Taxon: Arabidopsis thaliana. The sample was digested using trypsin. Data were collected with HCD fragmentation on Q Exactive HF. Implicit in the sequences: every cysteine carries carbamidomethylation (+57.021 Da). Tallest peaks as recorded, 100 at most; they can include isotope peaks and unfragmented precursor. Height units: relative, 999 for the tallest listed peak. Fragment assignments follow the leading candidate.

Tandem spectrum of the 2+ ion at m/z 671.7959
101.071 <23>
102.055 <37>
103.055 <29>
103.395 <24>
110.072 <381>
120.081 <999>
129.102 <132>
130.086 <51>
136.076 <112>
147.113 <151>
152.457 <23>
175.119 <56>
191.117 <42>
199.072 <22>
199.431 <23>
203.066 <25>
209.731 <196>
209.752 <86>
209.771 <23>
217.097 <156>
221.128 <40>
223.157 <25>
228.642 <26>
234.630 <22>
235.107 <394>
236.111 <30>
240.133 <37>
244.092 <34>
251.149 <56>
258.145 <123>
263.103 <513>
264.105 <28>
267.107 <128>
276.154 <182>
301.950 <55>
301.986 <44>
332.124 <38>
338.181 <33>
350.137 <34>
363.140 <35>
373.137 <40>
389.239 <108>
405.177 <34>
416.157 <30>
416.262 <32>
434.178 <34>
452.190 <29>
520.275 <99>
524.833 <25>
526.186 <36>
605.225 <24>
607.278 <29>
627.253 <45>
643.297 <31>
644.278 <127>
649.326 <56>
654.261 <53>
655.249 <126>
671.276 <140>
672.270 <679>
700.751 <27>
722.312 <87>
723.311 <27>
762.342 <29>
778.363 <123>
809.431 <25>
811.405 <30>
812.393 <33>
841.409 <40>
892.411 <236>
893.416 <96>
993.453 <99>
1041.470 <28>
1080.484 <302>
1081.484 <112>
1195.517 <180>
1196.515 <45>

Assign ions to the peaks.
y1 +K = 147.113; y2 +E = 276.154; y3 +I = 389.239; y4 +M = 520.275; y5 +E = 649.326; y6 +E = 778.363; y7 +N = 892.411; y8 +T = 993.453; y9 +S = 1080.484; y10 +D = 1195.517; b2 +FD = 263.103; b3 +S = 350.137; y1-18 = 129.102; y1-17 = 130.086; y2-18 = 258.145; b3-18 = 332.124; a2 = 235.107; DS internal = 203.066; NE internal = 244.092; NEE internal = 373.137; imm(E) = 102.055; imm(F) = 120.081; a2 isotope = 236.111; b2 isotope = 264.105; y7 isotope = 893.416; y9 isotope = 1081.484; y10 isotope = 1196.515

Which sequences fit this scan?
FDSTNEEMIEK (almost certain)

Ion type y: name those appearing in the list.
y1, y2, y3, y4, y5, y6, y7, y8, y9 and y10.

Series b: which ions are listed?
b2 and b3.

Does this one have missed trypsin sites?
Missed cleavages: none.

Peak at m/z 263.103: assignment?
m/z 263.103 is labelled b2, which refers to the first 2 residues (FD), charge 1+.